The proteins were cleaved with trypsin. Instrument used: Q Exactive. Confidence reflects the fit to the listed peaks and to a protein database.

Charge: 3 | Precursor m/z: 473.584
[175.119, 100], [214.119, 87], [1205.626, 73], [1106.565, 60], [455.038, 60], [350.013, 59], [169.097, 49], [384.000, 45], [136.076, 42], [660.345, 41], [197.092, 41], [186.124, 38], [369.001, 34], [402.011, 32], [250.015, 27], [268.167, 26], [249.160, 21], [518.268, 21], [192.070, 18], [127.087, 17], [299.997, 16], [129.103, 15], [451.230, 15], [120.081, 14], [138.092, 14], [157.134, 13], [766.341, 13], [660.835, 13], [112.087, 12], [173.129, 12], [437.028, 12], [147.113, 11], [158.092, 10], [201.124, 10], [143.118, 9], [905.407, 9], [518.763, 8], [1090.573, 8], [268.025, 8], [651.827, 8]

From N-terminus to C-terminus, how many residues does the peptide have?
Residues: 12.

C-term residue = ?
R, that is, arginine.

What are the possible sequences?
* VNVAIREGEFER - 0.99

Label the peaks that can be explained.
  112.087 imm(R-NH3)
  120.081 imm(F)
  158.092 y1-NH3
  175.119 y1
  186.124 a2
  197.092 b2-NH3
  214.119 b2
  451.230 y3
  518.268 y8^2+
  651.827 y11-NH3^2+
  660.345 y11^2+
  766.341 y6
  905.407 y7-NH3
  1106.565 y9
  1205.626 y10